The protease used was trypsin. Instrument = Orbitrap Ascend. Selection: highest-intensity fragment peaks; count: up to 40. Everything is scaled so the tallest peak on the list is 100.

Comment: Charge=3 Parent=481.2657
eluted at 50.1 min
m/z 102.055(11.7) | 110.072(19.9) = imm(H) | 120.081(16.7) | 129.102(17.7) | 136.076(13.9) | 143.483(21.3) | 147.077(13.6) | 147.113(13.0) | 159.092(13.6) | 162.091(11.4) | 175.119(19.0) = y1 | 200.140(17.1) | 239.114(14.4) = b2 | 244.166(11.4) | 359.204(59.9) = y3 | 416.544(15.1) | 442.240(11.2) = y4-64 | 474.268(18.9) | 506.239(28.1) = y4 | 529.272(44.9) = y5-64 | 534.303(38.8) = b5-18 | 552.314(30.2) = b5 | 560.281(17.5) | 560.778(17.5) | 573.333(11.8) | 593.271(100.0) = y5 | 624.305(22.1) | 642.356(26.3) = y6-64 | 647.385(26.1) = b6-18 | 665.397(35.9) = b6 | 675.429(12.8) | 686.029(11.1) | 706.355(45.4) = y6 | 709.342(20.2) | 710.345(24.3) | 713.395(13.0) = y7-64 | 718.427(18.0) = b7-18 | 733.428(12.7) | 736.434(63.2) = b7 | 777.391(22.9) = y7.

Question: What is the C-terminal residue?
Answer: Residue: arginine (R).

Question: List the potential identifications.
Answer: {"HTLLSLALSM[+15.9949]PSR": "99%"}

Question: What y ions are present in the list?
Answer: y1, y3, y4, y5, y6 and y7.

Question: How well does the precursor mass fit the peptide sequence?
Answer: Calculated m/z: 481.2659; error: -0.4 ppm.

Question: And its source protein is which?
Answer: Condensin complex subunit dpy-26 (dpy-26, G5EGE9), residues 1130 to 1142.